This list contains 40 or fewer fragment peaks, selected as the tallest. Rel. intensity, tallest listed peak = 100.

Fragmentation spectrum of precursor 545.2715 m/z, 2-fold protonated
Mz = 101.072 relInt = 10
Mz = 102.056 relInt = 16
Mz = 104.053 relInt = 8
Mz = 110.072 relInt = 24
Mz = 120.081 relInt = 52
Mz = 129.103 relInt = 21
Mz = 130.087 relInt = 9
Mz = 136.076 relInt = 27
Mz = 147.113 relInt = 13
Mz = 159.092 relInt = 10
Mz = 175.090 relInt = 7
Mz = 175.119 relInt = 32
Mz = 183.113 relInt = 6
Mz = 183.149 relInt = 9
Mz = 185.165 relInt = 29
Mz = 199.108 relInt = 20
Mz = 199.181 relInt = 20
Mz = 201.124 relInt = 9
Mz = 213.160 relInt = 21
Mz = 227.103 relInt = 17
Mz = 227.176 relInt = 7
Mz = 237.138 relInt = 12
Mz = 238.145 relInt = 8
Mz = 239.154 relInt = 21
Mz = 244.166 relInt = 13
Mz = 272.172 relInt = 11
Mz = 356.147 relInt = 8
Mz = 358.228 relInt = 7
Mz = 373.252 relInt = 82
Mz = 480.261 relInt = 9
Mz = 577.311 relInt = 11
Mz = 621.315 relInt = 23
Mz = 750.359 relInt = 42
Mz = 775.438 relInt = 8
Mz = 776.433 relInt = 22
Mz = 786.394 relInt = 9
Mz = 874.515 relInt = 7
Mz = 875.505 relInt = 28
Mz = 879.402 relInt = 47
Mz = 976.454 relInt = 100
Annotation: 175.12 [y1 +R] | 272.17 [y2 +P] | 621.32 [y4 +YW] | 750.36 [y5 +E] | 879.40 [y6 +E] | 976.45 [y7 +P] | 183.15 [a2] | 356.15 [internal-PEE] | 102.06 [E immonium] | 136.08 [Y immonium] | 159.09 [W immonium]
Putative peptide: IPEEYWPR, probability 99%
Modified residues: none; Calculated monoisotopic mass: 1088.5291 Da; Precursor mass error: -0.6 ppm; From protein: Trypanothione synthetase, putative (30M24.395, Q586P2); Protein positions: 300-307; Organism: Trypanosoma brucei; Residues whose order the peaks leave open: Y5-W6

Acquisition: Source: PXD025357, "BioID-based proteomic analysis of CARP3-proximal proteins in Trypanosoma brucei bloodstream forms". Derived from Trypanosoma brucei. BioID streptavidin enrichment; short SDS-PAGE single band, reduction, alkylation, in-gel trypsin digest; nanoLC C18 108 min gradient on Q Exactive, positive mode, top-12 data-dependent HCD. Recorded for this sample: material: cells; time: bloodstream form. The enzyme used for digestion was trypsin. Note that the instrument was Q Exactive. Where isotope peaks gave a fragment's charge, it was converted to its singly charged m/z.